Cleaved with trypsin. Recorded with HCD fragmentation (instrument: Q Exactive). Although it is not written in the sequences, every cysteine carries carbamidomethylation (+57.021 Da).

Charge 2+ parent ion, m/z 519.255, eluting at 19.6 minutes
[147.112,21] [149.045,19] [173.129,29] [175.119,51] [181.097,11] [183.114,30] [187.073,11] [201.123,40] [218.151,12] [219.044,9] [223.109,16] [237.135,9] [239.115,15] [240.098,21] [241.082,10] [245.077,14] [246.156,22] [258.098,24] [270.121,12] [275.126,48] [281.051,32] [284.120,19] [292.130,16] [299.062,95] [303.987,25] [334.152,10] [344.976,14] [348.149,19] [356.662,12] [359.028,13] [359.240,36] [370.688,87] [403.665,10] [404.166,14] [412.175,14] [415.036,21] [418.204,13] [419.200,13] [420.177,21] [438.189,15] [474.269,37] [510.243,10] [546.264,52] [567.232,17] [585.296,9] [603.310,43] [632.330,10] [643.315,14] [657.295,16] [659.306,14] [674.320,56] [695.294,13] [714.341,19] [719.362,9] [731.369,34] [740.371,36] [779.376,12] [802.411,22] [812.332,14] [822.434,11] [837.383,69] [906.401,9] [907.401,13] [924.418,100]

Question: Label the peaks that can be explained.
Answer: 173.129 = a2, 175.119 = y1, 183.114 = b2-H2O, 201.123 = b2, 418.204 = y3, 419.200 = y6++, 546.264 = y4, 657.295 = y5-NH3, 674.320 = y5, 837.383 = y6, 906.401 = y7-H2O, 924.418 = y7

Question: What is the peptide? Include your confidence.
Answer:
1. ISYQQNER (prob. 99%)
Likely co-fragmented peptide: HHYEQQQEDLAR/3 at m/z 518.58, with 246.156 = y2, 275.126 = b2, 359.240 = y3, 438.189 = b3, 474.269 = y4, 567.232 = b4, 603.310 = y5, 695.294 = b5, 731.369 = y6